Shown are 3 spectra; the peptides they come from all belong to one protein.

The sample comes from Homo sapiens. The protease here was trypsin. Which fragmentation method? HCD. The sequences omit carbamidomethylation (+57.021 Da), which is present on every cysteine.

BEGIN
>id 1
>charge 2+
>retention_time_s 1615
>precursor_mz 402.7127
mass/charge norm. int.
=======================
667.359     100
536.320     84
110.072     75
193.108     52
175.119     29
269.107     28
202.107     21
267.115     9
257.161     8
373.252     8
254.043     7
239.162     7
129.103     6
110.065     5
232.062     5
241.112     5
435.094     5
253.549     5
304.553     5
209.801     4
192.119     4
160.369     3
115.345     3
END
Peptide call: HMYVVR 95%
Peak annotations:
y1 175.119
y3 373.252
y4 536.320
y5 667.359
b2 269.107
y2-NH3 257.161
a2 241.112
imm(H) 110.072

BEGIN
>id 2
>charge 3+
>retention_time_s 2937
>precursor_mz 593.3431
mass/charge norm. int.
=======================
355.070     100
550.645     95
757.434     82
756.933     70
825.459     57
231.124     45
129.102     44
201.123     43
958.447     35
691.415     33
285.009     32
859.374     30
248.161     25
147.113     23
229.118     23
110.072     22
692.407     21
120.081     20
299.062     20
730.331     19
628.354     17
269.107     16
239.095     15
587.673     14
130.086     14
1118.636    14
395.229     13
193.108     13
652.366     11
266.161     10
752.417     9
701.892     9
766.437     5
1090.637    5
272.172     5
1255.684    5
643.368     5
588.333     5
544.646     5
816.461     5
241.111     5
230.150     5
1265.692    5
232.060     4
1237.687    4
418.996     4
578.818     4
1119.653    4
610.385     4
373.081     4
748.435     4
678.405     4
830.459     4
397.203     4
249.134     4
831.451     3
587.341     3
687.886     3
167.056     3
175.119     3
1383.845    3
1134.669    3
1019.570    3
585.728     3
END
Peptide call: KHMYVVRVLTGVFTK 99%
Peak annotations:
y1 147.113
y2 248.161
y3 395.229
y6 652.366
y12++ 691.415
y13++ 756.933
y14++ 825.459
y14+++ 550.645
b2 266.161
b3 397.203
b12++ 692.407
b14++ 816.461
y1-H2O 129.102
y1-NH3 130.086
y2-H2O 230.150
b2-NH3 249.134
p-H2O+++ 587.341
p-NH3+++ 587.673
imm(H) 110.072
imm(F) 120.081
y13++ M+1 757.434

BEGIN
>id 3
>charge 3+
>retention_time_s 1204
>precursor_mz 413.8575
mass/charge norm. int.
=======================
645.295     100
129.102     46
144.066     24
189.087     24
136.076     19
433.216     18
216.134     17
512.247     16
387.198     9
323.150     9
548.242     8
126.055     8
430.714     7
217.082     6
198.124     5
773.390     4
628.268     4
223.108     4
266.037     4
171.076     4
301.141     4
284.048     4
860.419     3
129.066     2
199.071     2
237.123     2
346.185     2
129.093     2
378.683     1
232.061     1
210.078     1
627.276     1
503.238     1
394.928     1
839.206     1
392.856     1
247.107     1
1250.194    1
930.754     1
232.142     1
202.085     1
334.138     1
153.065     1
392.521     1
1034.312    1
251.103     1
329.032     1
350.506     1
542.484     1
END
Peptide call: DTYSKPDSNGR 99%
Peak annotations:
y2 232.142
y3 346.185
y4 433.216
y5 548.242
y6 645.295
y6++ 323.150
y7 773.390
y7++ 387.198
y8 860.419
y8++ 430.714
y9++ 512.247
b2 217.082
y6-NH3 628.268
y7-NH3++ 378.683
y9-H2O++ 503.238
b2-H2O 199.071
a2 189.087
internal SK-H2O 198.124
internal SK 216.134
internal YS-CO 223.108
internal YS 251.103
imm(Y) 136.076

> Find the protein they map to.
Protein mono-ADP-ribosyltransferase PARP15 (PARP15, Q460N3).

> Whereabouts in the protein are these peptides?
DTYSKPDSNGR (602-612), KHMYVVRVLTGVFTK (613-627), HMYVVR (614-619).

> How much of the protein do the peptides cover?
Together they cover 26 out of 678 residues (4%).